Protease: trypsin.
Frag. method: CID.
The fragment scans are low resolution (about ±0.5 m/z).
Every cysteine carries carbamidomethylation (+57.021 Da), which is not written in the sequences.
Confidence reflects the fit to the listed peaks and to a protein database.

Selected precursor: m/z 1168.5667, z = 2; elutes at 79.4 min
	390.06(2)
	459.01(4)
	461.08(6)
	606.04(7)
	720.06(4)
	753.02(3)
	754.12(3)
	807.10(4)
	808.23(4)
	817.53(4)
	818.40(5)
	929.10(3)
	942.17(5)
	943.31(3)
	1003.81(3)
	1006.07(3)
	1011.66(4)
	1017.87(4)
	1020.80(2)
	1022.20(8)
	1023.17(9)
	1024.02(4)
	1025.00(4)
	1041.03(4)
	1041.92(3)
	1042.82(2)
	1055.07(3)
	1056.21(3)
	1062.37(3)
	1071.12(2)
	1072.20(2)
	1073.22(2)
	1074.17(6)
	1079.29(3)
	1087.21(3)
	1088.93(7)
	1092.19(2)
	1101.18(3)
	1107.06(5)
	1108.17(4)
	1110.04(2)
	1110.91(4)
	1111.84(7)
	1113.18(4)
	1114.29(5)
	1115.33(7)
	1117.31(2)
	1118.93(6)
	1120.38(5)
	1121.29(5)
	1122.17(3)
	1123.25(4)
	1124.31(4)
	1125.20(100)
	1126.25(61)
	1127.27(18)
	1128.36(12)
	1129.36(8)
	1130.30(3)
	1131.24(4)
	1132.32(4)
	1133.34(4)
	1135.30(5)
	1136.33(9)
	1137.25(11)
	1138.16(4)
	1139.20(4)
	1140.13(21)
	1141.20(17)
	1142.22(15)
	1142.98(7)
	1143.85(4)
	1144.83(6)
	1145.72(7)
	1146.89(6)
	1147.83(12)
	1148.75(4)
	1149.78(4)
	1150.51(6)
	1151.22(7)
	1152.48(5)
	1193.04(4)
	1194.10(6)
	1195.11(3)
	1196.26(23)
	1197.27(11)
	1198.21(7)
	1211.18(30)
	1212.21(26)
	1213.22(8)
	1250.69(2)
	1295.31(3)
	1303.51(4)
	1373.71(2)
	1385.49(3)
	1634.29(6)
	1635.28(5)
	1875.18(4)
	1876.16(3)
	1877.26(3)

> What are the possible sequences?
[+42.0106]-M[+15.9949]LGVFNSSM[+15.9949]VAPPEELVAAGSR
Estimated probability: 0.99

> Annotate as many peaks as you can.
1125.20,y11
1126.25,y11+i
1211.18,b11
1212.21,b11+i
1196.26,y12
1140.13,b10
1141.20,b10+i
1197.27,y12+i
1023.17,b9-H2O
606.04,b5
461.08,y5
1041.03,b9
1123.25,b10-NH3
459.01,b4
1124.31,b10-NH3+i
807.10,b7
720.06,b6
1295.31,y13
1041.92,b9+i
390.06,y4

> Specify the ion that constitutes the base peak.
The peak at m/z 1125.20 is assigned to y11, which represents the last 11 residues (PPEELVAAGSR), charge 1+.